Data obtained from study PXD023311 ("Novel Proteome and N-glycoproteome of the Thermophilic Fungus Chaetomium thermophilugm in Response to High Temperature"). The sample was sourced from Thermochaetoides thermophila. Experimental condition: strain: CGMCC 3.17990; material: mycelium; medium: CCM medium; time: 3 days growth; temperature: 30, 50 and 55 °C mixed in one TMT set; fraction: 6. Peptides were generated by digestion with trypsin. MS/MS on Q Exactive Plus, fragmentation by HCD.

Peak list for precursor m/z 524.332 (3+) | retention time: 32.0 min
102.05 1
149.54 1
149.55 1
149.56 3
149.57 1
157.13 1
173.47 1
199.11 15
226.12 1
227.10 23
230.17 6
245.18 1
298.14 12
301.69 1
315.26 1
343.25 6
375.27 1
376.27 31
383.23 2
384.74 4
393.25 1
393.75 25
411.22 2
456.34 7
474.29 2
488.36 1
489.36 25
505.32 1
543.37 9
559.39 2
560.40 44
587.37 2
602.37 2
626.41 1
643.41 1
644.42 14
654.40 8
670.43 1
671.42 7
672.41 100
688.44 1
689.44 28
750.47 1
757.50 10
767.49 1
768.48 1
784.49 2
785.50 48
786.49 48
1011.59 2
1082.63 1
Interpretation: [TMT6plex]-LLSEIPEALK[TMT6plex] (very strong)
PTMs: a TMT 6/10/11-plex tag on the N-terminus and a TMT 6/10/11-plex tag on K10; Monoisotopic mass: 1569.9747 Da; Matched intensity: 93%; Backbone bonds with an ion: 9 of 9; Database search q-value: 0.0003; From protein: Putative GTPase activating protein (CTHT_0054710, G0SBT4); Position in protein: 77-86; Order not shown by the fragments: none
Peaks accounted for: 672.41: b4 | 786.49: y5 | 785.50: b5 | 560.40: y3 | 376.27: y1 | 689.44: y4 | 489.36: y2 | 393.75: y5^2 | 227.10: internal-PE | 199.11: internal-PE-CO | 644.42: a4 | 298.14: internal-PEA | 757.50: a5 | 543.37: b3 | 654.40: b4-H2O | 671.42: y4-H2O | 456.34: b2 | 343.25: b1 | 230.17: whole tag | 384.74: y5-H2O^2 | 1011.59: b7 | 411.22: internal-IPEA | 315.26: a1 | 1082.63: b8 | 245.18: y2^2 | 767.49: b5-H2O | 102.05: imm(E) | 768.48: y5-H2O